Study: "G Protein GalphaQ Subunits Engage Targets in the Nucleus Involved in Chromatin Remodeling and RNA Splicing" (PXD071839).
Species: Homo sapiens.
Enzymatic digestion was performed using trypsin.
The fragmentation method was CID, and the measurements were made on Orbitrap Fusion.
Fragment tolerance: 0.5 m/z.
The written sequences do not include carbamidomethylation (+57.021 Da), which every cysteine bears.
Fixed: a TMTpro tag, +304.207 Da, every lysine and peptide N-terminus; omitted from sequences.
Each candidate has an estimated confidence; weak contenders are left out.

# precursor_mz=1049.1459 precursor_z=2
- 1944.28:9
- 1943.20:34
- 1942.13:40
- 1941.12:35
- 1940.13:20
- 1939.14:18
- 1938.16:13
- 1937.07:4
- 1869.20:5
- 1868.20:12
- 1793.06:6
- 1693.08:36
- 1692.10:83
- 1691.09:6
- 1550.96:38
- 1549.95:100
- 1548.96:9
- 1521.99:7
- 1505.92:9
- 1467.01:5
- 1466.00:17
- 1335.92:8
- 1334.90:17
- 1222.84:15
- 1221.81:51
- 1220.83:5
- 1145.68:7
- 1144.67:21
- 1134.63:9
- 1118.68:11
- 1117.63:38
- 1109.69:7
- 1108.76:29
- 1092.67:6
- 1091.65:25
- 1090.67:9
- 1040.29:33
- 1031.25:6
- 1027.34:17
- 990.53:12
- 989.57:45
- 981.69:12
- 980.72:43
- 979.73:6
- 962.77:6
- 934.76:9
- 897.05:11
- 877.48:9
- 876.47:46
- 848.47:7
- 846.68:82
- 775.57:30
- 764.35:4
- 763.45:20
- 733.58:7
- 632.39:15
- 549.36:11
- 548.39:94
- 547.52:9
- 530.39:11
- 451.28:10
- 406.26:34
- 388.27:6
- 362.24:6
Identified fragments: 406.26 -> b1; 451.28 -> y1; 530.39 -> y2-H2O; 548.39 -> y2; 549.36 -> y2 iso1; 632.39 -> b3; 733.58 -> y7^2; 763.45 -> b4; 764.35 -> b4 iso1; 775.57 -> b8^2; 846.68 -> y9^2; 848.47 -> a5; 876.47 -> b5; 877.48 -> b5 iso1; 962.77 -> y3-H2O; 980.72 -> y3; 981.69 -> y3 iso1; 989.57 -> b6; 990.53 -> b6 iso1; 1040.29 -> precursor-H2O^2; 1090.67 -> y4-H2O; 1091.65 -> y4-NH3; 1092.67 -> y4-NH3 iso1; 1108.76 -> y4; 1109.69 -> y4 iso1; 1117.63 -> b7; 1118.68 -> b7 iso1; 1221.81 -> y5; 1222.84 -> y5 iso1; 1334.90 -> y6; 1335.92 -> y6 iso1; 1466.00 -> y7; 1467.01 -> y7 iso1; 1521.99 -> a8; 1549.95 -> b8; 1550.96 -> b8 iso1; 1692.10 -> y9; 1693.08 -> y9 iso1
Sequence: TPEMIIQKPK
Match probability: 99%
Modified residues: only the fixed ones | Elemental formula: C77[13C]21H168N16[15N]6O24S | Theoretical neutral mass: 2096.2849 Da | Precursor mass error: -3.7 ppm | Share of listed intensity explained: 76% | Bond coverage: 8 of 9 | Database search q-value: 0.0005 | Observed mass: 2096.277 Da